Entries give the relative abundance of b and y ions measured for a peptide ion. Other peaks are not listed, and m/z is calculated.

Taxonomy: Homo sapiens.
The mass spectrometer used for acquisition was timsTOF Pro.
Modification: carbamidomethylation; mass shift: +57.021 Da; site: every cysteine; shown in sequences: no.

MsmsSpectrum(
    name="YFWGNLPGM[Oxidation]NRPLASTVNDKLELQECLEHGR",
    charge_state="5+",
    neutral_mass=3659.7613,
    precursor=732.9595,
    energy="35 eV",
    msms={232.140: (591, "y2"), 306.167: (347, "y5²⁺"), 311.139: (534, "b2"), 369.199: (330, "y3"), 497.218: (57, "b3"), 498.242: (540, "y4"), 554.240: (330, "b4"), 571.275: (398, "y9²⁺"), 611.326: (62, "y5"), 635.796: (312, "y10²⁺"), 668.283: (335, "b5"), 692.338: (415, "y11²⁺"), 756.385: (483, "y12²⁺"), 771.357: (648, "y6"), 781.367: (62, "b6"), 813.899: (301, "y13²⁺"), 817.401: (318, "b14²⁺"), 870.920: (619, "y14²⁺"), 878.420: (205, "b7"), 900.399: (1000, "y7"), 920.455: (375, "y15²⁺"), 935.441: (233, "b8"), 960.975: (256, "b17²⁺"), 970.978: (199, "y16²⁺"), 1014.494: (312, "y17²⁺"), 1017.996: (284, "b18²⁺"), 1028.458: (68, "y8"), 1106.555: (301, "y19²⁺"), 1141.542: (273, "y9"), 1155.081: (148, "y20²⁺"), 1270.584: (222, "y10"), 1383.669: (312, "y11"), 1440.708: (222, "y25²⁺")}
)

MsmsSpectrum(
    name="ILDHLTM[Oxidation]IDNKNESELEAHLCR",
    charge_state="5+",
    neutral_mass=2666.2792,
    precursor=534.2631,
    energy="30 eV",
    msms={293.150: (625, "y4²⁺"), 328.668: (349, "y5²⁺"), 335.150: (316, "y2"), 342.202: (500, "b3"), 393.190: (592, "y6²⁺"), 448.234: (1000, "y3"), 449.732: (388, "y7²⁺"), 479.261: (382, "b4"), 514.253: (434, "y8²⁺"), 534.773: (474, "b9²⁺"), 557.769: (342, "y9²⁺"), 585.293: (625, "y4"), 592.345: (316, "b5"), 622.290: (309, "y10²⁺"), 656.330: (572, "y5"), 679.312: (585, "y11²⁺"), 693.393: (296, "b6"), 743.359: (243, "y12²⁺"), 785.372: (434, "y6"), 840.428: (158, "b7"), 857.894: (428, "y14²⁺"), 898.456: (803, "y7"), 914.436: (408, "y15²⁺"), 1027.499: (79, "y8"), 1114.531: (631, "y9"), 1182.582: (335, "b10"), 1243.574: (243, "y10")}
)

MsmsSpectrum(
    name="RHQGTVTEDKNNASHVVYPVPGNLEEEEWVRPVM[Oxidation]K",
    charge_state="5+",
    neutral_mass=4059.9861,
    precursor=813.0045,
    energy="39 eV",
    msms={294.148: (284, "y2"), 294.167: (655, "b2"), 340.185: (612, "b6²⁺"), 390.709: (526, "b7²⁺"), 455.230: (931, "b8²⁺"), 466.263: (207, "y7²⁺"), 490.269: (388, "y4"), 530.784: (422, "y8²⁺"), 576.791: (466, "b10²⁺"), 580.295: (1000, "b5"), 595.305: (698, "y9²⁺"), 646.370: (405, "y5"), 679.363: (86, "b6"), 690.834: (698, "b12²⁺"), 724.348: (724, "y11²⁺"), 726.353: (379, "b13²⁺"), 745.439: (466, "y6"), 769.869: (319, "b14²⁺"), 780.411: (86, "b7"), 780.890: (345, "y12²⁺"), 837.911: (241, "y13²⁺"), 838.398: (621, "b15²⁺"), 866.422: (905, "y14²⁺"), 887.933: (655, "b16²⁺"), 909.454: (388, "b8"), 914.949: (362, "y15²⁺"), 931.518: (233, "y7"), 937.467: (785, "b17²⁺"), 964.483: (86, "y16²⁺"), 1013.009: (569, "y17²⁺"), 1018.998: (362, "b18²⁺"), 1024.481: (578, "b9"), 1060.561: (371, "y8"), 1094.541: (354, "y18²⁺"), 1117.059: (914, "b20²⁺"), 1144.075: (293, "y19²⁺"), 1189.603: (319, "y9"), 1194.096: (569, "b22²⁺"), 1318.646: (112, "y10"), 1447.689: (241, "y11")}
)

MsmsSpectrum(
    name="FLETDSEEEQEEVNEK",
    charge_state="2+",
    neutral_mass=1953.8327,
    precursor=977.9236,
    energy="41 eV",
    msms={261.160: (1000, "b2"), 390.198: (664, "y3"), 390.202: (634, "b3"), 489.267: (267, "y4"), 491.250: (396, "b4"), 606.277: (693, "b5"), 618.309: (594, "y5"), 693.309: (812, "b6"), 822.352: (228, "b7"), 875.411: (653, "y7"), 951.394: (436, "b8"), 1004.453: (475, "y8"), 1133.496: (139, "y9"), 1208.495: (257, "b10"), 1466.581: (109, "b12"), 1565.645: (376, "y13")}
)

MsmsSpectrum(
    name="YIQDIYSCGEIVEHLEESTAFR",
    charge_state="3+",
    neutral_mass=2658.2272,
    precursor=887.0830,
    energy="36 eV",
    msms={277.155: (399, "b2"), 322.187: (234, "y2"), 393.224: (183, "y3"), 405.213: (243, "b3"), 494.272: (427, "y4"), 520.240: (913, "b4"), 545.270: (468, "y9²⁺"), 581.304: (307, "y5"), 609.791: (486, "y10²⁺"), 633.324: (1000, "b5"), 659.325: (248, "y11²⁺"), 710.347: (220, "y6"), 715.867: (261, "y12²⁺"), 796.388: (110, "b6"), 839.389: (46, "y7"), 883.420: (119, "b7"), 888.915: (495, "y15²⁺"), 932.431: (826, "y16²⁺"), 952.473: (133, "y8"), 1013.962: (981, "y17²⁺"), 1070.504: (734, "y18²⁺"), 1089.532: (101, "y9"), 1128.018: (633, "y19²⁺"), 1192.047: (321, "y20²⁺"), 1218.575: (101, "y10"), 1317.643: (197, "y11")}
)

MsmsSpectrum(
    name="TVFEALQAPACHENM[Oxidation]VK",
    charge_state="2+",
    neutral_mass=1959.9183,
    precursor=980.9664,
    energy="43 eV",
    msms={393.217: (659, "y3"), 477.234: (1000, "b4"), 548.271: (902, "b5"), 661.356: (744, "b6"), 789.414: (134, "b7"), 860.451: (854, "b8"), 933.392: (451, "y7"), 1101.482: (512, "y9"), 1172.519: (585, "y10"), 1188.572: (122, "b11"), 1300.577: (122, "y11"), 1413.661: (708, "y12")}
)

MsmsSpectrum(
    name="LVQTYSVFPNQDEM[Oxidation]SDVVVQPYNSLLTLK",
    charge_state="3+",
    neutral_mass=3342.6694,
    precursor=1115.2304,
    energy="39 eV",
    msms={442.266: (342, "b4"), 474.329: (317, "y4"), 524.805: (890, "y9²⁺"), 588.835: (768, "y10²⁺"), 605.329: (134, "b5"), 674.445: (244, "y6"), 687.903: (281, "y12²⁺"), 788.488: (281, "y7"), 791.430: (659, "b7"), 1034.019: (622, "y18²⁺"), 1048.604: (537, "y9"), 1203.597: (646, "y21²⁺"), 1275.731: (1000, "y11"), 1277.131: (768, "y22²⁺")}
)

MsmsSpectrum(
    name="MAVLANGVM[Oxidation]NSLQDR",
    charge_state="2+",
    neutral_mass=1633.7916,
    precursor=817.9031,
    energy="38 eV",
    msms={290.146: (641, "y2"), 302.153: (1000, "b3"), 415.237: (505, "b4"), 418.204: (738, "y3"), 531.289: (417, "y4"), 600.317: (543, "b6"), 618.321: (495, "y5"), 657.339: (495, "b7"), 732.363: (718, "y6"), 756.407: (476, "b8"), 879.399: (456, "y7"), 903.443: (553, "b9"), 1035.489: (427, "y9"), 1104.518: (233, "b11"), 1149.532: (583, "y10"), 1220.569: (466, "y11"), 1333.653: (388, "y12")}
)

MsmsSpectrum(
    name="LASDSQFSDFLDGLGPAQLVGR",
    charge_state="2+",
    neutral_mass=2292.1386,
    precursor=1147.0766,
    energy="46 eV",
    msms={444.293: (112, "y4"), 572.352: (428, "y5"), 602.278: (500, "b6"), 740.441: (490, "y7"), 749.346: (714, "b7"), 797.463: (1000, "y8"), 836.378: (326, "b8"), 910.547: (112, "y9"), 967.568: (235, "y10"), 1082.595: (316, "y11"), 1098.474: (326, "b10"), 1195.679: (235, "y12"), 1211.558: (102, "b11"), 1342.748: (235, "y13"), 1383.606: (398, "b13"), 1457.775: (459, "y14"), 1496.690: (214, "b14")}
)

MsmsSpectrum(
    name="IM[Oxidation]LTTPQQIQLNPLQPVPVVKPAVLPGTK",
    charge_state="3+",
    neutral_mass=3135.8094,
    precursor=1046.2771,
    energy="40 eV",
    msms={374.211: (281, "b3"), 455.790: (1000, "y9²⁺"), 475.258: (573, "b4"), 576.306: (809, "b5"), 701.445: (820, "y14²⁺"), 765.474: (641, "y15²⁺"), 782.477: (236, "y8"), 927.564: (449, "y18²⁺"), 1042.560: (472, "b9"), 1048.135: (584, "y20²⁺"), 1104.678: (708, "y21²⁺"), 1168.707: (618, "y22²⁺"), 1281.263: (146, "y24²⁺")}
)

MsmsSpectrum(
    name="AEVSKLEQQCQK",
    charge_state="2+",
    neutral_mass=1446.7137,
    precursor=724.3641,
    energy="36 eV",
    msms={201.087: (107, "b2"), 300.155: (245, "b3"), 387.187: (761, "b4"), 435.202: (509, "y3"), 515.282: (546, "b5"), 563.261: (267, "y4"), 628.366: (706, "b6"), 691.319: (543, "y5"), 757.409: (524, "b7"), 820.362: (1000, "y6"), 885.468: (236, "b8"), 933.446: (773, "y7"), 1013.526: (61, "b9"), 1061.541: (141, "y8"), 1148.573: (187, "y9"), 1173.557: (89, "b10"), 1247.641: (31, "y10"), 1301.615: (110, "b11")}
)

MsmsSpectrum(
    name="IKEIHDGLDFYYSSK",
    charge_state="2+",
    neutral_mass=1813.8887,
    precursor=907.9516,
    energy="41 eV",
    msms={242.186: (516, "b2"), 321.177: (1000, "y3"), 371.229: (732, "b3"), 484.240: (237, "y4"), 484.313: (516, "b4"), 621.372: (722, "b5"), 647.304: (577, "y5"), 736.399: (217, "b6"), 906.504: (237, "b8"), 909.399: (516, "y7"), 1021.531: (134, "b9"), 1079.504: (113, "y9"), 1331.590: (227, "y11")}
)

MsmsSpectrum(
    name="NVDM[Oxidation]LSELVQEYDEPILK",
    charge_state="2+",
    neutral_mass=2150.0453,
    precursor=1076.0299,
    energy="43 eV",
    msms={329.146: (727, "b3"), 470.334: (714, "y4"), 476.181: (351, "b4"), 589.265: (1000, "b5"), 599.376: (636, "y5"), 676.297: (416, "b6"), 714.403: (182, "y6"), 805.340: (351, "b7"), 877.467: (662, "y7"), 918.424: (545, "b8"), 1006.509: (156, "y8"), 1017.492: (1000, "b9"), 1134.568: (935, "y9"), 1233.636: (299, "y10"), 1562.795: (390, "y13")}
)